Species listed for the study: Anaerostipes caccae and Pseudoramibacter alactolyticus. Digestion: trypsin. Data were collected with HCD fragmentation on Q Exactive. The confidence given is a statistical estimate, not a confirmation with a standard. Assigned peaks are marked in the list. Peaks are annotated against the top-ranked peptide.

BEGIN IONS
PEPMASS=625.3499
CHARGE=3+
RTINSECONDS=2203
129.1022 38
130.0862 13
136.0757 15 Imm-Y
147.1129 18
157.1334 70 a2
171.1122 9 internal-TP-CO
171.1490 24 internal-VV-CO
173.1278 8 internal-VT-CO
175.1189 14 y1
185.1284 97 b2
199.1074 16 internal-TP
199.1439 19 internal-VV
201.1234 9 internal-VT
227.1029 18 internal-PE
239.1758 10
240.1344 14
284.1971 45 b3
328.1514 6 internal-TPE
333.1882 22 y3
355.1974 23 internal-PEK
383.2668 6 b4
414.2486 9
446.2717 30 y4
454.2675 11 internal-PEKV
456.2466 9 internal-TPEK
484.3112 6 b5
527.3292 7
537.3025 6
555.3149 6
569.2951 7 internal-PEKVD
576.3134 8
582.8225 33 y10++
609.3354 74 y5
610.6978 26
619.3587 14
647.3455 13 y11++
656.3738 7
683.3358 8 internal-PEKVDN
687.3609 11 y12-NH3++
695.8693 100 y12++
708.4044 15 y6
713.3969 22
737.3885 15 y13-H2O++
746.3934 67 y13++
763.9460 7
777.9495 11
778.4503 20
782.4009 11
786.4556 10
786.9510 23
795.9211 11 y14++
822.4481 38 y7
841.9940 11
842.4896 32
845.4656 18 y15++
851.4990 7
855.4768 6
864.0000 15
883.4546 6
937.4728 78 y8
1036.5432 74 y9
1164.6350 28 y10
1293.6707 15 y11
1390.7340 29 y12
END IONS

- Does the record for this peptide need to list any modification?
  No, none to report.

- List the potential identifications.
  ALVVTPEKVDNVYLSAR (99%)